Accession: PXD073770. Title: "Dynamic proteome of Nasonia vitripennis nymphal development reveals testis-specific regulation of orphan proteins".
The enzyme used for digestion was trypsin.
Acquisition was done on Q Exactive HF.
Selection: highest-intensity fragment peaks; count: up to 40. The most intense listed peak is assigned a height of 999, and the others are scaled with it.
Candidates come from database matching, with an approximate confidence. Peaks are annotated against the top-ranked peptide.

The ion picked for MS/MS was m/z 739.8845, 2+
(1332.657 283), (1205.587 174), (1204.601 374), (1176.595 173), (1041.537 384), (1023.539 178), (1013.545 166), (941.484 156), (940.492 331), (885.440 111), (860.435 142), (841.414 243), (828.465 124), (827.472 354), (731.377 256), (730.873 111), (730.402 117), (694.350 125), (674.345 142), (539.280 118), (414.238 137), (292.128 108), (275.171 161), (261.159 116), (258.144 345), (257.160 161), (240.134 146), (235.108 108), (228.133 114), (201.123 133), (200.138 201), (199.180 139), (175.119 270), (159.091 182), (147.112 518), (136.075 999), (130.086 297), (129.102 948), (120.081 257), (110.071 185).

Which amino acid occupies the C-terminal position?
The residue is lysine (K).

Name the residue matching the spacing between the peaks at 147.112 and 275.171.
Observed difference: 128.059. Matching residue: glutamine (Q). Residue mass: 128.059.

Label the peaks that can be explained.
{"120.081": "immonium F", "129.102": "y1-H2O", "130.086": "y1-NH3", "136.075": "immonium Y", "147.112": "y1", "201.123": "internal VT", "257.160": "y2-H2O", "258.144": "y2-NH3", "275.171": "y2", "292.128": "internal YQ", "539.280": "y4", "694.350": "b6", "730.873": "parent-H2O^2", "731.377": "parent-NH3^2", "841.414": "b7", "940.492": "b8", "1013.545": "a9", "1023.539": "b9-H2O", "1041.537": "b9", "1176.595": "a10", "1204.601": "b10", "1332.657": "b11"}

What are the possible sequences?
{"[Gln->pyro-Glu]-QVTRPEFVTYQK": 0.99}

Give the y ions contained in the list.
y1, y2 and y4.

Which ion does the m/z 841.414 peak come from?
You are looking at b7 at m/z 841.414, which corresponds to the first 7 residues (QVTRPEF), charge 1+.